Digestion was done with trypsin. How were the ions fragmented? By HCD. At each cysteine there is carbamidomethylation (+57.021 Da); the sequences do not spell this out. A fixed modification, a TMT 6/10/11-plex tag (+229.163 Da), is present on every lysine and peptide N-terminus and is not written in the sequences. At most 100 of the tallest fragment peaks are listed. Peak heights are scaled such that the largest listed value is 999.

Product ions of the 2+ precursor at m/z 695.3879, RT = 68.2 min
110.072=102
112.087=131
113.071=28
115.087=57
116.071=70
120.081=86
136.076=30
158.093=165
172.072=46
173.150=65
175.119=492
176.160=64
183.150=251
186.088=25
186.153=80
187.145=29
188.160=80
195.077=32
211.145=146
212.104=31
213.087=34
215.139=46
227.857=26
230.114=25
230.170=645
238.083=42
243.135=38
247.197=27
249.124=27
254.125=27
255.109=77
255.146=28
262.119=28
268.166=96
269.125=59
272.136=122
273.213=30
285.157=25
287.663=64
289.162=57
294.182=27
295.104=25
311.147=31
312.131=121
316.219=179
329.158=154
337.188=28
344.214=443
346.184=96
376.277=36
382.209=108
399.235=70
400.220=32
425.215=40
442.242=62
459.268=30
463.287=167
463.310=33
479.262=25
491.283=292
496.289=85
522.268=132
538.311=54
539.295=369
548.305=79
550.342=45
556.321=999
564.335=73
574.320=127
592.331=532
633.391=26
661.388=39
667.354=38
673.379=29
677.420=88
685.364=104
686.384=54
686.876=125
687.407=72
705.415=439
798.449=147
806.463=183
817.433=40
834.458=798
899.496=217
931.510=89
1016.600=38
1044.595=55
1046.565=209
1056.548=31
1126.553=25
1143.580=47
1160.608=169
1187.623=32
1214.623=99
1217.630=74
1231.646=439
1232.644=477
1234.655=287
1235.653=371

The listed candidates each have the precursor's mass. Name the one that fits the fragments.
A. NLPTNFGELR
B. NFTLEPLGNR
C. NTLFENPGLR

B = NFTLEPLGNR. Series b and y, matched ions: 3 for A, 16 for B and 7 for C.

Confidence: 0.99
Annotation: 175.119 is y1+; 289.162 is y2+; 346.184 is y3+; 459.268 is y4+; 556.321 is y5+; 685.364 is y6+; 798.449 is y7+; 899.496 is y8+; 1046.565 is y9+; 344.214 is b1+; 491.283 is b2+; 592.331 is b3+; 705.415 is b4+; 834.458 is b5+; 931.510 is b6+; 1044.595 is b7+; 158.093 is y1-NH3+; 272.136 is y2-NH3+; 329.158 is y3-NH3+; 442.242 is y4-NH3+; 539.295 is y5-NH3+; 667.354 is y6-H2O+; 574.320 is b3-H2O+; 687.407 is b4-H2O+; 817.433 is b5-NH3+; 316.219 is a1+; 463.287 is a2+; 564.335 is a3+; 677.420 is a4+; 806.463 is a5+; 1016.600 is a7+; 686.384 is precursor-H2O++; 686.876 is precursor-NH3++; 172.072 is internal GN; 183.150 is internal PL-CO; 187.145 is internal TL-CO; 211.145 is internal PL; 215.139 is internal TL; 243.135 is internal LE; 249.124 is internal FT; 268.166 is internal PLG; 285.157 is internal LGN; 382.209 is internal PLGN; 112.087 is imm. R-NH3; 120.081 is imm. F; 230.170 is intact tag